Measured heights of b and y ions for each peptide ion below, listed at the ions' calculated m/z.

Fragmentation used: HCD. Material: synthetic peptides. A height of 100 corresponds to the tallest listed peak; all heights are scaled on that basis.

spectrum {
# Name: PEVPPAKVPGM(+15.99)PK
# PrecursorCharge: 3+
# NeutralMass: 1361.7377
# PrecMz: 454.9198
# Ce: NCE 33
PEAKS
147.113 ... 4 (y1+); 227.103 ... 50 (b2+);
244.166 ... 22 (y2+); 273.141 ... 23 (y5++);
326.171 ... 18 (b3+); 360.208 ... 2 (b7++);
391.201 ... 4 (y3+); 409.742 ... 5 (b8++);
423.224 ... 12 (b4+); 448.222 ... 6 (y4+);
470.768 ... 11 (y9++); 519.294 ... 47 (y10++);
545.275 ... 100 (y5+); 591.314 ... 35 (b6+);
644.344 ... 13 (y6+); 719.409 ... 4 (b7+);
772.439 ... 4 (y7+); 843.476 ... 3 (y8+);
940.528 ... 9 (y9+)
}

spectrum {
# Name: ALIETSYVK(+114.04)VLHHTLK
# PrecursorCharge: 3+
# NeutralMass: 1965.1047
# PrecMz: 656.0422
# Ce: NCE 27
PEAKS
147.113 ... 5 (y1+); 185.128 ... 27 (b2+);
260.197 ... 3 (y2+); 298.213 ... 6 (b3+);
361.245 ... 3 (y3+); 427.255 ... 3 (b4+);
498.303 ... 7 (y4+); 545.330 ... 2 (y8++);
594.864 ... 4 (y9++); 635.362 ... 8 (y5+);
676.396 ... 7 (y10++); 719.912 ... 20 (y11++);
748.446 ... 6 (y6+); 770.436 ... 69 (y12++);
834.957 ... 96 (y13++); 847.515 ... 4 (y7+);
891.499 ... 100 (y14++); 948.041 ... 3 (y15++);
1089.653 ... 7 (y8+); 1188.721 ... 2 (y9+)
}

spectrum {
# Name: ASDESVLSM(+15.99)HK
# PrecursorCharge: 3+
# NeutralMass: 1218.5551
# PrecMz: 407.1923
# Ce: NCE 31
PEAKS
147.113 ... 34 (y1+); 159.076 ... 29 (b2+);
284.172 ... 33 (y2+); 316.165 ... 10 (y5++);
365.699 ... 6 (y6++); 409.215 ... 17 (y7++);
431.207 ... 16 (y3+); 473.737 ... 6 (y8++);
490.178 ... 4 (b5+); 518.239 ... 91 (y4+);
531.250 ... 7 (y9++); 574.766 ... 11 (y10++);
631.323 ... 100 (y5+); 730.392 ... 33 (y6+);
817.424 ... 45 (y7+); 946.466 ... 12 (y8+)
}

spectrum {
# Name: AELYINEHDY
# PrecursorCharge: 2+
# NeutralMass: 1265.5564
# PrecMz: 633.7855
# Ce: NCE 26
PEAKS
182.081 ... 1 (y1+); 201.087 ... 88 (b2+);
297.108 ... 2 (y2+); 314.171 ... 50 (b3+);
395.672 ... 1 (y6++); 434.167 ... 17 (y3+);
477.234 ... 14 (b4+); 533.746 ... 23 (y8++);
563.210 ... 7 (y4+); 590.318 ... 4 (b5+);
598.267 ... 2 (y9++); 677.253 ... 52 (y5+);
790.337 ... 82 (y6+); 953.400 ... 100 (y7+);
1066.484 ... 62 (y8+); 1195.527 ... 2 (y9+)
}

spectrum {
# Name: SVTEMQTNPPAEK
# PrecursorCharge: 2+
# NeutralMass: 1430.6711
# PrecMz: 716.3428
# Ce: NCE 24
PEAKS
147.113 ... 5 (y1+); 187.108 ... 23 (b2+);
276.155 ... 5 (y2+); 288.155 ... 6 (b3+);
417.198 ... 17 (b4+); 444.245 ... 14 (y4+);
508.247 ... 5 (y9++); 541.298 ... 100 (y5+);
548.238 ... 5 (b5+); 623.293 ... 37 (y11++);
655.341 ... 18 (y6+); 756.389 ... 32 (y7+);
777.345 ... 6 (b7+); 884.447 ... 32 (y8+);
891.388 ... 10 (b8+); 1015.488 ... 31 (y9+);
1144.530 ... 14 (y10+); 1245.578 ... 26 (y11+)
}

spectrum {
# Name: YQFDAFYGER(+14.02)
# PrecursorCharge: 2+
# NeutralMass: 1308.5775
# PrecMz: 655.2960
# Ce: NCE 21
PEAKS
189.135 ... 2 (y1+); 292.129 ... 69 (b2+);
375.199 ... 8 (y3+); 439.198 ... 10 (b3+);
538.262 ... 13 (y4+); 554.225 ... 5 (b4+);
573.764 ... 8 (y9++); 625.262 ... 6 (b5+);
685.330 ... 17 (y5+); 756.367 ... 11 (y6+);
772.330 ... 6 (b6+); 871.394 ... 21 (y7+);
935.393 ... 1 (b7+); 1018.463 ... 100 (y8+);
1121.457 ... 1 (b9+)
}

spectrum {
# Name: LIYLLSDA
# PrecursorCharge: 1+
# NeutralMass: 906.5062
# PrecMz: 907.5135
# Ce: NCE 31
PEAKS
205.082 ... 3 (y2+); 227.175 ... 41 (b2+);
292.114 ... 5 (y3+); 390.239 ... 100 (b3+);
405.198 ... 4 (y4+); 503.323 ... 26 (b4+);
518.282 ... 2 (y5+); 616.407 ... 3 (b5+);
681.345 ... 2 (y6+)
}

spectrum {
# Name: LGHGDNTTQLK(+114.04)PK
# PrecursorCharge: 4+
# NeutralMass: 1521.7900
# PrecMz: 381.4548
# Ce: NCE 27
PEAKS
147.113 ... 17 (y1+); 244.166 ... 100 (y2+);
297.635 ... 3 (b6++); 308.172 ... 6 (b3+);
348.159 ... 6 (b7++); 398.683 ... 4 (b8++);
462.712 ... 3 (b9++); 480.220 ... 4 (b5+);
486.303 ... 28 (y3+); 594.263 ... 16 (b6+);
599.388 ... 18 (y4+); 695.311 ... 16 (b7+);
727.446 ... 5 (y5+); 796.358 ... 4 (b8+);
924.417 ... 7 (b9+)
}

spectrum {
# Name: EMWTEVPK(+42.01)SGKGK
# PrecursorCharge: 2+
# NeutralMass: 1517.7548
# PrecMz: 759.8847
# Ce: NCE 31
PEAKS
204.134 ... 2 (y2+); 261.090 ... 9 (b2+);
389.251 ... 3 (y4+); 447.170 ... 3 (b3+);
476.283 ... 12 (y5+); 548.217 ... 8 (b4+);
629.843 ... 13 (y11++); 743.441 ... 100 (y7+);
842.509 ... 24 (y8+); 971.552 ... 21 (y9+);
1072.600 ... 35 (y10+); 1258.679 ... 14 (y11+)
}

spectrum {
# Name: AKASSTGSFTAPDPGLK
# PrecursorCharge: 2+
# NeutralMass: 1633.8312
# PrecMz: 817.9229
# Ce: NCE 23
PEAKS
200.139 ... 6 (b2+); 271.176 ... 2 (b3+);
358.208 ... 1 (b4+); 414.271 ... 100 (y4+);
445.241 ... 1 (b5+); 546.288 ... 1 (b6+);
626.351 ... 9 (y6+); 688.328 ... 1 (b15++);
697.388 ... 4 (y7+); 782.404 ... 2 (y16++);
798.436 ... 5 (y8+); 837.410 ... 3 (b9+);
938.458 ... 3 (b10+); 945.504 ... 3 (y9+);
1009.495 ... 9 (b11+); 1032.536 ... 2 (y10+);
1089.557 ... 6 (y11+); 1190.605 ... 4 (y12+);
1221.575 ... 63 (b13+); 1277.637 ... 3 (y13+);
1364.669 ... 4 (y14+); 1435.706 ... 7 (y15+)
}

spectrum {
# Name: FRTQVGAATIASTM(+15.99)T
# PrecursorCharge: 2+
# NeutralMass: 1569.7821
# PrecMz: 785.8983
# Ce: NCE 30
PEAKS
120.066 ... 1 (y1+); 267.101 ... 77 (y2+);
304.177 ... 4 (b2+); 368.149 ... 39 (y3+);
380.709 ... 3 (b7++); 405.224 ... 3 (b3+);
416.227 ... 5 (b8++); 455.181 ... 19 (y4+);
466.751 ... 20 (b9++); 523.293 ... 13 (b10++);
526.218 ... 18 (y5+); 533.283 ... 10 (b4+);
558.812 ... 19 (b11++); 602.328 ... 2 (b12++);
632.352 ... 19 (b5+); 639.302 ... 6 (y6+);
689.373 ... 7 (b6+); 740.349 ... 3 (y7+);
760.410 ... 19 (b7+); 831.447 ... 30 (b8+);
932.495 ... 44 (b9+); 1045.579 ... 69 (b10+);
1116.616 ... 100 (b11+); 1203.648 ... 36 (b12+);
1304.696 ... 30 (b13+)
}

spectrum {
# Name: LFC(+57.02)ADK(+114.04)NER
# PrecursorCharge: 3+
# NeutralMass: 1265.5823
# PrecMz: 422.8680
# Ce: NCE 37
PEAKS
175.119 ... 76 (y1+); 261.160 ... 18 (b2+);
304.162 ... 45 (y2+); 330.675 ... 4 (y4++);
388.188 ... 4 (y5++); 418.204 ... 100 (y3+);
421.190 ... 9 (b3+); 423.707 ... 2 (y6++);
503.722 ... 3 (y7++); 660.342 ... 62 (y4+);
775.369 ... 67 (y5+); 846.406 ... 88 (y6+);
1006.437 ... 21 (y7+)
}

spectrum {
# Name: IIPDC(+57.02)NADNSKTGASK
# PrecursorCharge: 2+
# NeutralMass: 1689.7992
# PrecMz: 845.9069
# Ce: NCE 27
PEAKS
227.175 ... 3 (b2+); 463.251 ... 1 (y5+);
626.783 ... 5 (y12++); 732.823 ... 100 (y14++);
789.365 ... 3 (y15++); 792.421 ... 1 (y8+);
907.448 ... 2 (y9+); 1092.528 ... 1 (y11+);
1252.559 ... 1 (y12+); 1464.638 ... 8 (y14+)
}